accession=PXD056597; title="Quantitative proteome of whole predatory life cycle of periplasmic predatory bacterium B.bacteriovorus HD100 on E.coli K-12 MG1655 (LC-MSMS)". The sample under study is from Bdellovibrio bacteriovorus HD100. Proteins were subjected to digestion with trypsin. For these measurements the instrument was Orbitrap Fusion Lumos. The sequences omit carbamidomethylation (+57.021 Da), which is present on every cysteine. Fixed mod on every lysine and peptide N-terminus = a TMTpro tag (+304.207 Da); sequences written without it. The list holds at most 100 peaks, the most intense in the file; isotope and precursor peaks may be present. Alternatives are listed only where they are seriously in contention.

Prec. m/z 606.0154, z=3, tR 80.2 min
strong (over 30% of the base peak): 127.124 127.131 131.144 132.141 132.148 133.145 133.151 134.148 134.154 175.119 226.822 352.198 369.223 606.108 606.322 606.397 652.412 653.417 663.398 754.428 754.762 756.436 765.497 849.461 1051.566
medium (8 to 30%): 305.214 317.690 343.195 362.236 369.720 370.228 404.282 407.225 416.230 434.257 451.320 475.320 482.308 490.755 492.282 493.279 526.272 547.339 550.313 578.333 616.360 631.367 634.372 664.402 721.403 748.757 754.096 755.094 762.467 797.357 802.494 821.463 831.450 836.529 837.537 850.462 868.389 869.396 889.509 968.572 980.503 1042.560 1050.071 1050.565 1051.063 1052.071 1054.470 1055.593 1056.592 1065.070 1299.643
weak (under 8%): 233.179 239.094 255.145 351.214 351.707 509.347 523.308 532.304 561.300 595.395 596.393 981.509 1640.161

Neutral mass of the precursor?
The m/z less the proton mass (1.00728), all multiplied by 3, is 1815.024 Da.

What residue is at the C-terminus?
Residue: arginine (R).

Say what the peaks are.
y1 +R at 175.119; y3 +PP at 369.223; y4 +L at 482.308; y5 +L at 595.395; y6 +G at 652.412; y7 +I at 765.497; y8 +A at 836.529; b1 +E at 434.257; b2 +L at 547.339; b3 +S at 634.372; b4 +S at 721.403; b5 +Q at 849.461; b6 +M at 980.503; y2-NH3 at 255.145; y3-H2O at 351.214; y3-NH3 at 352.198; b3-H2O at 616.360; b5-H2O at 831.450; a5 at 821.463; cleaved tag at 305.214; reporter ion at 127.124; reporter ion at 127.131; reporter ion at 131.144; reporter ion at 132.141; reporter ion at 132.148; reporter ion at 133.145; reporter ion at 133.151; reporter ion at 134.148; reporter ion at 134.154; y3 iso1 at 370.228; y6 iso1 at 653.417; y8 iso1 at 837.537; b5 iso1 at 850.462; b6 iso1 at 981.509

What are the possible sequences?
ELSSQMAIGLLPPR
Estimated probability: 0.99
Probable co-eluting peptide: TGSLVWAGDTYWR, 3+, precursor 605.98. Ions: b3 at 550.313; b4 at 663.398; b5 at 762.467; y6 at 797.357; y7 at 868.389; y8 at 1054.470